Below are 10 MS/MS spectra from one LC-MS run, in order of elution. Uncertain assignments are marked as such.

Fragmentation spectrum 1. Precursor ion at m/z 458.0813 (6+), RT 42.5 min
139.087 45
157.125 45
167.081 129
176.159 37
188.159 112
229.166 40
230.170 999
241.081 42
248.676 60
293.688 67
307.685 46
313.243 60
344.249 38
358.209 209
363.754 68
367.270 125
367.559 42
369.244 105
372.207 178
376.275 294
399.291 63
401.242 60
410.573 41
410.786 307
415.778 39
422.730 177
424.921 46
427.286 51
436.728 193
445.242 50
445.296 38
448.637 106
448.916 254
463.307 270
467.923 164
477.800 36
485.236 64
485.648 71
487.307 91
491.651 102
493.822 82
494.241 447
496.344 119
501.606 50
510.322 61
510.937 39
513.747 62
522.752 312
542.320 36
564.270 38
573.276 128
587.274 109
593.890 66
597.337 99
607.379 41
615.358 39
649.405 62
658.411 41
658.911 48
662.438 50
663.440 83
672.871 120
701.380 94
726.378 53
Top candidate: (tmt)-RPMEEDGEEK(tmt)S(ph)PSK(tmt)K(tmt) (0.60); or (tmt)-RPMEEDGEEK(tmt)SPS(ph)K(tmt)K(tmt) (0.40)
Species: Homo sapiens
Explained peaks (best match): 376.275 (y1+), 367.270 (y2++), 410.786 (y3++), 307.685 (b3++), 372.207 (b4++), 436.728 (b5++), 494.241 (b6++), 522.752 (b7++), 587.274 (b8++), 493.822 (y5-H3PO4++), 597.337 (b3-NH3+), 726.378 (b4-NH3+), 485.236 (b6-H2O++), 513.747 (b7-H2O++), 230.170 (intact tag)

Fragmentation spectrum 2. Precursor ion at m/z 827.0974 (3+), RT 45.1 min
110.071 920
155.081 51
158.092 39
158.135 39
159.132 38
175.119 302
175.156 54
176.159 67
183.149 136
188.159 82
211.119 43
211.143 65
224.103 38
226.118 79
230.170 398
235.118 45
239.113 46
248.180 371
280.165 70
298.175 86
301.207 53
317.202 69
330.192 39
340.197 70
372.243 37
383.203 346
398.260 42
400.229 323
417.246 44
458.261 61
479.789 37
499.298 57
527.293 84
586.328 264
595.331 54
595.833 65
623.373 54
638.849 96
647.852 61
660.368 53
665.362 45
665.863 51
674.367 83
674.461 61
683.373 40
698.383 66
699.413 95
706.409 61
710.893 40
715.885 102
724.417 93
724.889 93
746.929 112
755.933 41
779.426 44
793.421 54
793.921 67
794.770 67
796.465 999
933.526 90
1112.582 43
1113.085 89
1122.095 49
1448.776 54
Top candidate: (tmt)-SK(tmt)S(ph)QSSGSSATHPISVPGAR (0.85); or (tmt)-SK(tmt)SQS(ph)SGSSATHPISVPGAR (0.10)
Formula: C95[13C]8H174N29[15N]2O37P
Monoisotopic mass: 2478.2634 Da
Matched intensity: 71%
Cleavages seen: 9 of 19
Species: Homo sapiens
Stretches of unproven order: S3-T11, P17-A19
Explained peaks (best match): 175.119 (y1+), 400.229 (y4+), 499.298 (y5+), 586.328 (y6+), 699.413 (y7+), 796.465 (y8+), 933.526 (y9+), 317.202 (b1+), 674.461 (b2+), 158.092 (y1-NH3+), 383.203 (y4-NH3+), 458.261 (y9-H2O++), 372.243 (b3-H3PO4++), 479.789 (b5-H3PO4++), 595.331 (b8-H3PO4++), 638.849 (b9-H3PO4++), 674.367 (b10-H3PO4++), 1448.776 (b11-H3PO4+), 724.889 (b11-H3PO4++), 793.421 (b12-H3PO4++), 155.081 (int PG), 183.149 (int PI-CO), 211.119 (int TH-CO), 211.143 (int PI), 226.118 (int PGA), 235.118 (int HP), 239.113 (int TH), 280.165 (int PIS-H2O), 298.175 (int PIS), 110.071 (imm H), 230.170 (intact tag), 595.833 (b8-H3PO4++ 13C), 793.921 (b12-H3PO4++ 13C)

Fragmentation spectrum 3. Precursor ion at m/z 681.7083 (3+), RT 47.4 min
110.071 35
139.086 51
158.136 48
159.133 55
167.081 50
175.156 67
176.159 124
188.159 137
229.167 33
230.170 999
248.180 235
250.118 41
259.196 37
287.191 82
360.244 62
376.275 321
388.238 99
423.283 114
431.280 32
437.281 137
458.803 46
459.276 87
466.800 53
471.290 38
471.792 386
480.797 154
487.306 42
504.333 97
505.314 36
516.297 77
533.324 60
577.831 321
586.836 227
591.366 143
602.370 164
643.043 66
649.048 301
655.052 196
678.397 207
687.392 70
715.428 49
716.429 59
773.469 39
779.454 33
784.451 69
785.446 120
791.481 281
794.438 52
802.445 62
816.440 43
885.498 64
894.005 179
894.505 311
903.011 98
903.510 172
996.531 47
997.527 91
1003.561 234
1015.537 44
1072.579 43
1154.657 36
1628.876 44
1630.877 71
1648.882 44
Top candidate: (tmt)-GTAGK(tmt)S(ph)PDLSSQK(tmt) (0.99)
Formula: C76[13C]12H151N19[15N]3O30P
Monoisotopic mass: 2042.1018 Da
Matched intensity: 53%
Cleavages seen: 11 of 12
Species: Homo sapiens
Stretches of unproven order: P7-D8
Explained peaks: 376.275 (y1+), 504.333 (y2+), 591.366 (y3+), 678.397 (y4+), 791.481 (y5+), 1003.561 (y7+), 287.191 (b1+), 388.238 (b2+), 459.276 (b3+), 516.297 (b4+), 437.281 (b5++), 487.306 (y2-NH3+), 773.469 (y5-H2O+), 1072.579 (y8-H3PO4+), 715.428 (y9-H3PO4++), 779.454 (y11-H3PO4++), 471.792 (b6-H3PO4++), 1154.657 (b8-H3PO4+), 577.831 (b8-H3PO4++), 259.196 (a1+), 360.244 (a2+), 431.280 (a3+), 649.048 (p-H3PO4+++), 230.170 (intact tag)

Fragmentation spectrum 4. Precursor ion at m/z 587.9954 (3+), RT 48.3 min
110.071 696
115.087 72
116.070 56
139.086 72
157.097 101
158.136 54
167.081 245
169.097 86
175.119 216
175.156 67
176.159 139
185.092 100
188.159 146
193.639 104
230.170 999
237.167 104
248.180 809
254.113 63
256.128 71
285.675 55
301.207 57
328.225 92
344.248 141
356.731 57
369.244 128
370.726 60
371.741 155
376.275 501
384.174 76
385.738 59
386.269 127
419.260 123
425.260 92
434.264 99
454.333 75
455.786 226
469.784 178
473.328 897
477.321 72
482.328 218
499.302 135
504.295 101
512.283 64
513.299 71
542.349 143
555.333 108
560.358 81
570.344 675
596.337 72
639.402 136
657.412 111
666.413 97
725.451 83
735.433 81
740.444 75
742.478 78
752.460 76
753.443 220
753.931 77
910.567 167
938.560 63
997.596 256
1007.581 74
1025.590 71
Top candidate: (tmt)-RLPSSPAS(ph)PSPK(tmt) (0.50); or (tmt)-RLPSSPASPS(ph)PK(tmt) (0.45)
Species: Homo sapiens
Explained peaks (best match): 376.275 (y1+), 473.328 (y2+), 237.167 (y2++), 560.358 (y3+), 657.412 (y4+), 386.269 (b1+), 193.639 (b1++), 385.738 (b5++), 434.264 (b6++), 938.560 (b7+), 469.784 (b7++), 542.349 (y3-H2O+), 639.402 (y4-H2O+), 482.328 (b2-NH3+), 666.413 (b4-NH3+), 752.460 (b5-H2O+), 753.443 (b5-NH3+), 425.260 (b6-H2O++), 1007.581 (b8-H3PO4+), 504.295 (b8-H3PO4++), 596.337 (b10-H3PO4++), 910.567 (a7+), 555.333 (p-H3PO4+++), 256.128 (int SPA), 230.170 (intact tag)

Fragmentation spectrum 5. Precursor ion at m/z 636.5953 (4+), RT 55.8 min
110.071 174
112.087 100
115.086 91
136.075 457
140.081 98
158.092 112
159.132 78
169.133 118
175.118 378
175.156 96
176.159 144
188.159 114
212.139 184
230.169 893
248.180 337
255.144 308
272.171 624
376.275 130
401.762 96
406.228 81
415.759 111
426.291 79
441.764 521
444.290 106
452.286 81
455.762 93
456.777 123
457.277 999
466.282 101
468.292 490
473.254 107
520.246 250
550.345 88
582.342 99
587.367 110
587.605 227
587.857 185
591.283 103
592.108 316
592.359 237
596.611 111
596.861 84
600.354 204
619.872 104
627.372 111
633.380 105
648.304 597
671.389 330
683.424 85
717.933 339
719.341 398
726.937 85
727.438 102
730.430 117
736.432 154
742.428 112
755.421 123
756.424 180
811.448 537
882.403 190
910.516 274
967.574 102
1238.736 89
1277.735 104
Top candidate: (tmt)-GGEK(tmt)T(ph)PVSGSLK(tmt)S(ph)PVPR (0.75); or (tmt)-GGEK(tmt)T(ph)PVSGS(ph)LK(tmt)SPVPR (0.15); or (tmt)-GGEK(tmt)T(ph)PVS(ph)GSLK(tmt)SPVPR (0.10)
Species: Homo sapiens
Explained peaks (best match): 175.118 (y1+), 272.171 (y2+), 468.292 (y4+), 473.254 (b3+), 415.759 (b4++), 158.092 (y1-NH3+), 255.144 (y2-NH3+), 1238.736 (y10-H3PO4+), 619.872 (y10-H3PO4++), 717.933 (y12-H3PO4++), 457.277 (b5-H3PO4++), 112.087 (imm R-NH3), 230.169 (intact tag)

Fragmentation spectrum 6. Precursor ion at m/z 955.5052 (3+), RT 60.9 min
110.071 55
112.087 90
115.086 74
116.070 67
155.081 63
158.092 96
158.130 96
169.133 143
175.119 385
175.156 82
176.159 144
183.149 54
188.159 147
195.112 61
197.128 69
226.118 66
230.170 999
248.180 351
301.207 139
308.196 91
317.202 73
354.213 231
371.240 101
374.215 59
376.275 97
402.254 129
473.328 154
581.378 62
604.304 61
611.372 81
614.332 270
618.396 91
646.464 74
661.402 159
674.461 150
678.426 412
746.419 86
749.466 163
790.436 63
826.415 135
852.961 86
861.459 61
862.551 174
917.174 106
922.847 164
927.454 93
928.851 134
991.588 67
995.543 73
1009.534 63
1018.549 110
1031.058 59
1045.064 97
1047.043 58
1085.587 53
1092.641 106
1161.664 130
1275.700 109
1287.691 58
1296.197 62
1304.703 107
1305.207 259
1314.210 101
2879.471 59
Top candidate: (tmt)-SK(tmt)PYEGSQRNS(ph)TELAPPLPVR (0.90); or (tmt)-SK(tmt)PYEGSQRNST(ph)ELAPPLPVR (0.05)
Formula: C117[13C]8H205N32[15N]2O40P
Monoisotopic mass: 2863.4999 Da
Matched intensity: 50%
Cleavages seen: 11 of 20
Species: Homo sapiens
Stretches of unproven order: P3-R9, N10-S11, P17-L18, P19-V20
Explained peaks (best match): 175.119 (y1+), 371.240 (y3+), 581.378 (y5+), 678.426 (y6+), 749.466 (y7+), 862.551 (y8+), 991.588 (y9+), 1092.641 (y10+), 317.202 (b1+), 674.461 (b2+), 746.419 (b9++), 158.092 (y1-NH3+), 354.213 (y3-NH3+), 661.402 (y6-NH3+), 1161.664 (y11-H3PO4+), 1275.700 (y12-H3PO4+), 1047.043 (y19-H3PO4++), 1009.534 (b14-H3PO4++), 1045.064 (b15-H3PO4++), 646.464 (a2+), 922.847 (p-H3PO4+++), 308.196 (int PPL), 112.087 (imm R-NH3), 230.170 (intact tag)

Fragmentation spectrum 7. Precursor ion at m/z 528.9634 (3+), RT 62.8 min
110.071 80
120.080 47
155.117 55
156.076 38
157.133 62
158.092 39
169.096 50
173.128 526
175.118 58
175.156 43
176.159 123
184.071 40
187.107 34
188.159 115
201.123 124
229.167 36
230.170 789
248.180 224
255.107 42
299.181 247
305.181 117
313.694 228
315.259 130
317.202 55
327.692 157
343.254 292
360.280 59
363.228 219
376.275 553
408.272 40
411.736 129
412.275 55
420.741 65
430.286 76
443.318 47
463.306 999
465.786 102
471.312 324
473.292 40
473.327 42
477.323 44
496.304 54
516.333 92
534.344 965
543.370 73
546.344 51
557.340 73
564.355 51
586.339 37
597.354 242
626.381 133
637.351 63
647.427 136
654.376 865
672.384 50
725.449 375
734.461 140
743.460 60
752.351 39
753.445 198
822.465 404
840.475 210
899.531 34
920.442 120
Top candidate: (tmt)-LQGS(ph)GVSLASK(tmt) (0.99)
Formula: C60[13C]8H120N15[15N]2O23P
Monoisotopic mass: 1583.8690 Da
Matched intensity: 63%
Cleavages seen: 8 of 10
Species: Homo sapiens
Stretches of unproven order: G3-G5
Explained peaks: 376.275 (y1+), 463.306 (y2+), 534.344 (y3+), 647.427 (y4+), 734.461 (y5+), 343.254 (b1+), 471.312 (b2+), 752.351 (b5+), 516.333 (y3-H2O+), 597.354 (b4-H3PO4+), 654.376 (b5-H3PO4+), 753.445 (b6-H3PO4+), 840.475 (b7-H3PO4+), 920.442 (b7-H2O+), 315.259 (a1+), 443.318 (a2+), 496.304 (p-H3PO4+++), 169.096 (int VS-H2O), 173.128 (int SL-CO), 187.107 (int VS), 201.123 (int SL), 230.170 (intact tag)

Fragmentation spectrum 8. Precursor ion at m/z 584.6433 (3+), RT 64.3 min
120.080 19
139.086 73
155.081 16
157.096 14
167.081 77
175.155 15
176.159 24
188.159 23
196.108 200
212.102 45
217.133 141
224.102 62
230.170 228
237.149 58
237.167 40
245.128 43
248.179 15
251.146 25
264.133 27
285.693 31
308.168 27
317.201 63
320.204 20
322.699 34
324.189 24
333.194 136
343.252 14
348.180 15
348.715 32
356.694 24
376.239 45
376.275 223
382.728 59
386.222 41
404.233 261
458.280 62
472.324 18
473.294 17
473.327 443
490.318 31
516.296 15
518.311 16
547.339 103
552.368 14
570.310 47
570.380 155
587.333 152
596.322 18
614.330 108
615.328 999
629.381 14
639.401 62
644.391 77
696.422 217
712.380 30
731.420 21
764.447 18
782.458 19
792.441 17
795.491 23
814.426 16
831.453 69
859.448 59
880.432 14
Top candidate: (tmt)-SSPNPFVGS(ph)PPK(tmt) (0.99)
Formula: C71[13C]8H125N16[15N]2O24P
Monoisotopic mass: 1750.9061 Da
Matched intensity: 69%
Cleavages seen: 8 of 11
Species: Homo sapiens
Stretches of unproven order: P3-N4, V7-S9
Explained peaks: 376.275 (y1+), 473.327 (y2+), 237.167 (y2++), 570.380 (y3+), 285.693 (y3++), 317.201 (b1+), 404.233 (b2+), 615.328 (b4+), 712.380 (b5+), 859.448 (b6+), 552.368 (y3-H2O+), 639.401 (y4-H3PO4+), 320.204 (y4-H3PO4++), 696.422 (y5-H3PO4+), 348.715 (y5-H3PO4++), 795.491 (y6-H3PO4+), 386.222 (b2-H2O+), 376.239 (a2+), 473.294 (a3+), 587.333 (a4+), 831.453 (a6+), 157.096 (int VG), 212.102 (int PN), 217.133 (int PF-CO), 245.128 (int PF), 120.080 (imm F), 230.170 (intact tag)

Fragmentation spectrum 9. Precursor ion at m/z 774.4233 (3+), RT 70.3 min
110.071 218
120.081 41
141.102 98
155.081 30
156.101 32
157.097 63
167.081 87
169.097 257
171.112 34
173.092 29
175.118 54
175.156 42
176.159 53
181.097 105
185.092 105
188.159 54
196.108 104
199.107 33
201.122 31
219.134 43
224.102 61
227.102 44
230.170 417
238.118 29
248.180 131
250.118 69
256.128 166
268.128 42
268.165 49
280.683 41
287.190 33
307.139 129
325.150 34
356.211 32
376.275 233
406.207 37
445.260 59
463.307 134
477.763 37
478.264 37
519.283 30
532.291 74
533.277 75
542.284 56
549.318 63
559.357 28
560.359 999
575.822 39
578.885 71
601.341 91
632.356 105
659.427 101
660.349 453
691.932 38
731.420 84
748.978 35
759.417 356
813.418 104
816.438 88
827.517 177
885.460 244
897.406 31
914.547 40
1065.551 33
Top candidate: (tmt)-GGTSQVGS(ph)PTLLSPAVPSK(tmt) (0.95); or (tmt)-GGTSQVGSPT(ph)LLSPAVPSK(tmt) (0.05)
Formula: C93[13C]8H172N23[15N]2O34P
Monoisotopic mass: 2320.2445 Da
Matched intensity: 70%
Cleavages seen: 12 of 18
Species: Homo sapiens
Stretches of unproven order: G2-T3, S8-L12, P14-A15
Explained peaks (best match): 376.275 (y1+), 463.307 (y2+), 560.359 (y3+), 280.683 (y3++), 659.427 (y4+), 827.517 (y6+), 914.547 (y7+), 287.190 (b1+), 445.260 (b3+), 532.291 (b4+), 660.349 (b5+), 759.417 (b6+), 816.438 (b7+), 885.460 (b8-H3PO4+), 632.356 (a5+), 731.420 (a6+), 141.102 (int PA-CO), 157.097 (int VG), 167.081 (int SP-H2O), 169.097 (int PA), 171.112 (int AV), 181.097 (int PT-H2O), 185.092 (int SP), 199.107 (int PT), 201.122 (int LS), 238.118 (int SPA-H2O), 256.128 (int SPA), 268.165 (int PAV), 230.170 (intact tag)

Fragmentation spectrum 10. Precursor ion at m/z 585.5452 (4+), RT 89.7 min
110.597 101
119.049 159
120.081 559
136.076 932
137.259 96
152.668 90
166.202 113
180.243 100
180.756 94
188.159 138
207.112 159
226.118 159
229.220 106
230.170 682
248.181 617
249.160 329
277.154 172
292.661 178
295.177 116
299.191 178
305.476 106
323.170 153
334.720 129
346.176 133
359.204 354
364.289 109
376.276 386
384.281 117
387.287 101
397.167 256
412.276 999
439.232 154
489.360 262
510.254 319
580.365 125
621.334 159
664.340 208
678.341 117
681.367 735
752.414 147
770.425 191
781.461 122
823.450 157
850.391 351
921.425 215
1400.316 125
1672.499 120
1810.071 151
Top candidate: (tmt)-S(ph)LPAGDALYLSFNPPQPSR (0.90)
Formula: C100[13C]4H161N25[15N]O33P
Monoisotopic mass: 2338.1562 Da
Matched intensity: 62%
Cleavages seen: 8 of 18
Species: Homo sapiens
Stretches of unproven order: P3-A4, G5-D6, L8-N13, P15-Q16, P17-R19
Explained peaks: 359.204 (y3+), 292.661 (y5++), 681.367 (y6+), 397.167 (b1+), 510.254 (b2+), 678.341 (b4+), 850.391 (b6+), 921.425 (b7+), 664.340 (y6-NH3+), 412.276 (b2-H3PO4+), 580.365 (b4-H3PO4+), 752.414 (b6-H3PO4+), 823.450 (b7-H3PO4+), 226.118 (int PQ), 249.160 (int LY-CO), 277.154 (int LY), 323.170 (int PPQ), 120.081 (imm F), 136.076 (imm Y), 230.170 (intact tag)

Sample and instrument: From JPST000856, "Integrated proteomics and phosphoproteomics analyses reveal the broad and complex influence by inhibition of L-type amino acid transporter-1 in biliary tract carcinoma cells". Sampled organism(s): Homo sapiens. Digestion of the proteins employed trypsin. Spectrometer: Q Exactive.